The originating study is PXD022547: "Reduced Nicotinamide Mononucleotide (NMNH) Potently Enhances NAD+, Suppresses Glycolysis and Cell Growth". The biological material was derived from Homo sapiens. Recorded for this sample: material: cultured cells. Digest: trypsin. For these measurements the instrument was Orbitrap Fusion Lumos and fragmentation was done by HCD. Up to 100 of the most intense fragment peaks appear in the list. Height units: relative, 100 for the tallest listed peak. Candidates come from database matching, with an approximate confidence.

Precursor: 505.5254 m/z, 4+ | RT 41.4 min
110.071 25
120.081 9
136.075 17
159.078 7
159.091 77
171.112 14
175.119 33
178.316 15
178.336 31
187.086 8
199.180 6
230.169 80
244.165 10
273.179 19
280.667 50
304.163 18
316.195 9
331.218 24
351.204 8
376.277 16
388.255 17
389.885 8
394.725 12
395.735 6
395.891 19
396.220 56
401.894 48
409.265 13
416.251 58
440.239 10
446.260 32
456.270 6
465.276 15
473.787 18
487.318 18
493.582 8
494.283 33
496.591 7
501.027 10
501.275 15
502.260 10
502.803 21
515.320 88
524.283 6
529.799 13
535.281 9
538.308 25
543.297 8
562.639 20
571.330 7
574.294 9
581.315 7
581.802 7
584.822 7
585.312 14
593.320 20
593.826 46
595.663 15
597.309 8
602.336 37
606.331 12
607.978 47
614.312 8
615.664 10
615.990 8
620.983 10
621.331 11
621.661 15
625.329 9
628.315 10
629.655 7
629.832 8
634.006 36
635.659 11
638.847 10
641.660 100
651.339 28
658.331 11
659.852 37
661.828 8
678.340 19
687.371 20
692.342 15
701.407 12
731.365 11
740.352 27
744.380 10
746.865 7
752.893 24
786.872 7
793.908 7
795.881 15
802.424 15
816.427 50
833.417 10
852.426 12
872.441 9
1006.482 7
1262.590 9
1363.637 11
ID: [+229.1629]-WVWDQEEERK[+229.1629]R
Reliability: firm, 99%
Alternatives: none close
Precursor mass error: -0.7 ppm; Intensity explained: 43%; Species: Homo sapiens; Observed mass: 2018.072 Da
Fragment annotation:
ion	m/z
imm W	159.091
y1	175.119
intact tag	230.169
y4³⁺	273.179
y5³⁺	316.195
a1	388.255
y7³⁺	401.894
y4²⁺	409.265
b1	416.251
y8³⁺	440.239
y5-NH3²⁺	465.276
y5²⁺	473.787
precursor-H2O⁴⁺	501.027
precursor-NH3⁴⁺	501.275
y9³⁺	502.260
b2	515.320
y6-NH3²⁺	529.799
y10³⁺	535.281
y6²⁺	538.308
y7-NH3²⁺	593.826
y7²⁺	602.336
b10³⁺	615.664
y8-NH3²⁺	651.339
y8²⁺	659.852
y9-NH3²⁺	744.380
y9²⁺	752.893
y10-NH3²⁺	793.908
y10²⁺	802.424
b4	816.427